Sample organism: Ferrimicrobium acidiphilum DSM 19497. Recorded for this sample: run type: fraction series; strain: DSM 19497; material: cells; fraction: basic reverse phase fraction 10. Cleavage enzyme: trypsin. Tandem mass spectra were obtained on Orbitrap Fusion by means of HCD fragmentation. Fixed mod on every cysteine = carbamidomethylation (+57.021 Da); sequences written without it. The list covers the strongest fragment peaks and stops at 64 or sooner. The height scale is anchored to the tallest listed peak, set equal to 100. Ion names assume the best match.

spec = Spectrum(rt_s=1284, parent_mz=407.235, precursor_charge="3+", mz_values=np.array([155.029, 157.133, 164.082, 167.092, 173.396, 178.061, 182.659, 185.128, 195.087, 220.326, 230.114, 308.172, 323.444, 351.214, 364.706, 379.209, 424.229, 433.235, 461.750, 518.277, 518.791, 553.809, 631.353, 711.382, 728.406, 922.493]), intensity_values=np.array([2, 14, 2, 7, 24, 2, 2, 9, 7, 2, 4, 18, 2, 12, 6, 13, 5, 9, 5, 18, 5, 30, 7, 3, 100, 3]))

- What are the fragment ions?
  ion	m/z
y6	518.277
y7 +I	631.353
y8 +P	728.406
y8^2	364.706
y9^2 +H	433.235
y10 +G	922.493
y10^2	461.750
y12^2 +AL	553.809
b2 +IA	185.128
y8-17	711.382
y9-18^2	424.229
a2	157.133
GH-28 internal	167.092
GH internal	195.087
LGH internal	308.172
ALGH internal	379.209

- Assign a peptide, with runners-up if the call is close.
  IALGHPIGASGAR (good); or IALGHPLGASGAR (speculative)
I/L variants: identical fragment masses.

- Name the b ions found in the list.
  b2.

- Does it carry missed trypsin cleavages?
  Missed cleavages: none.

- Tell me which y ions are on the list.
  y6, y7, y8, y9, y10 and y12.

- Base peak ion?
  m/z 728.406 is y8: the last 8 residues (PIGASGAR), charge 1+.